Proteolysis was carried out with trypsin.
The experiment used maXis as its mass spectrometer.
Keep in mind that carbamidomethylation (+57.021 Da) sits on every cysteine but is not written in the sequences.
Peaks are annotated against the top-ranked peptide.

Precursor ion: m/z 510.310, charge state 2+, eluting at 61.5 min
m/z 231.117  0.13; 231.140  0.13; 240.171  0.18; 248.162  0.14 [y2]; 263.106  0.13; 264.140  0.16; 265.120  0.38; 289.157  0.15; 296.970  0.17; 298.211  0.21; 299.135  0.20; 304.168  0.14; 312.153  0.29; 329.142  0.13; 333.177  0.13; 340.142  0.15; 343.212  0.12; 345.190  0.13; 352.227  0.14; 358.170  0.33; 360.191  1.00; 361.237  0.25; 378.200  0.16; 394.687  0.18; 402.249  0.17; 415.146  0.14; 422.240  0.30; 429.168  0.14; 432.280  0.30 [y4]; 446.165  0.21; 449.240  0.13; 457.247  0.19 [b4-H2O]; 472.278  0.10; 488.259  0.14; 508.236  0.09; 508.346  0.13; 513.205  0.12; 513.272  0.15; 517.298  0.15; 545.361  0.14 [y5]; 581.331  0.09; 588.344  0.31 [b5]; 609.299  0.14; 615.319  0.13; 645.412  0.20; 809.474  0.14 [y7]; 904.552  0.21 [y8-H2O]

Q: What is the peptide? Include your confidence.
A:
1) PLYTLALTK (very high, 98%)

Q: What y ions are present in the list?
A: y2, y4, y5 and y7.

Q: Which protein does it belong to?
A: Protein transport protein SEC24 B (SEC24B, Q9M291), residues 907 to 915; number of other genes with the same peptide: 8.